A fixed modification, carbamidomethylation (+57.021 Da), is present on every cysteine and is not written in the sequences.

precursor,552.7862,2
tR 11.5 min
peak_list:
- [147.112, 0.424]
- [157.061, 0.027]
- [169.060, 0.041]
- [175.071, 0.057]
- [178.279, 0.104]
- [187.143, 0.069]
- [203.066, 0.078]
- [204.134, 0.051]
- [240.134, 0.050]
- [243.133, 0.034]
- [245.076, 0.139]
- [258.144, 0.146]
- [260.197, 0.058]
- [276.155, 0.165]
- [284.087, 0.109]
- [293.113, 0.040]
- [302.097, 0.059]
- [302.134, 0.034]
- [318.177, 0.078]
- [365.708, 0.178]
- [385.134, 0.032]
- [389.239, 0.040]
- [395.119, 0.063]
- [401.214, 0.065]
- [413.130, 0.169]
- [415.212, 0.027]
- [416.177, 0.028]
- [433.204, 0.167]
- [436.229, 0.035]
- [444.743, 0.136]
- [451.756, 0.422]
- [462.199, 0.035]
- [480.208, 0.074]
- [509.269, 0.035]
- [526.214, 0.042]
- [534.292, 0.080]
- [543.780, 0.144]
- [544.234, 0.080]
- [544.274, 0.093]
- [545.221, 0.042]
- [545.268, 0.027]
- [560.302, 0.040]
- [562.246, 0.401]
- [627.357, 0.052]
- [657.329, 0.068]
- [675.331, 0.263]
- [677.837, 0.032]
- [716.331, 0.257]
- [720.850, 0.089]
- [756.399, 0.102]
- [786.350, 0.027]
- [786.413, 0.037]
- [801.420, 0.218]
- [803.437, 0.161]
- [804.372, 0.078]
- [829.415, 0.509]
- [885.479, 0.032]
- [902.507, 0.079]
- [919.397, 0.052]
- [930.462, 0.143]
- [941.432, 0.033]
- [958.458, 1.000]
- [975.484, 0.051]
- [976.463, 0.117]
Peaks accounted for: 147.11 [y1] | 276.16 [y2] | 389.24 [y3] | 560.30 [y5] | 803.44 [y7] | 902.51 [y8] | 451.76 [y8(2+)] | 509.27 [y9(2+)] | 203.07 [b2] | 302.13 [b3] | 545.27 [b5] | 716.33 [b7] | 829.42 [b8] | 415.21 [b8(2+)] | 958.46 [b9] | 258.14 [y2-H2O] | 786.41 [y7-NH3] | 885.48 [y8-NH3] | 941.43 [b9-NH3] | 175.07 [a2] | 801.42 [a8] | 930.46 [a9] | 543.78 [precursor-H2O(2+)] | 544.27 [precursor-NH3(2+)] | 243.13 [LE internal]
Match: SDVSRGNLEK
How sure: firm
Other possibilities: none
Modified residues: none
Calculated monoisotopic mass: 1103.5571 Da
Share of listed intensity explained: 56%
Bonds covered: 7 of 9
From protein: Centrosomal protein of 192 kDa (CEP192, Q8TEP8)
Neutral mass: 1103.558 Da
Stretches of unproven order: S4-R5, G6-N7
Likely co-fragmented peptide: EGDELEDNGK, charge 2, m/z 553.24; its peaks: 204.13 [y2] | 302.10 [b3] | 318.18 [y3] | 433.20 [y4] | 562.25 [y5] | 675.33 [y6] | 804.37 [y7] | 919.40 [y8]

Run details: Organisms in this study: Homo sapiens and Mus musculus. The sample: genotype: JMJD5 catalytically dead mutant. The proteins were cleaved with trypsin. Run on Orbitrap Fusion Lumos, fragmented with HCD.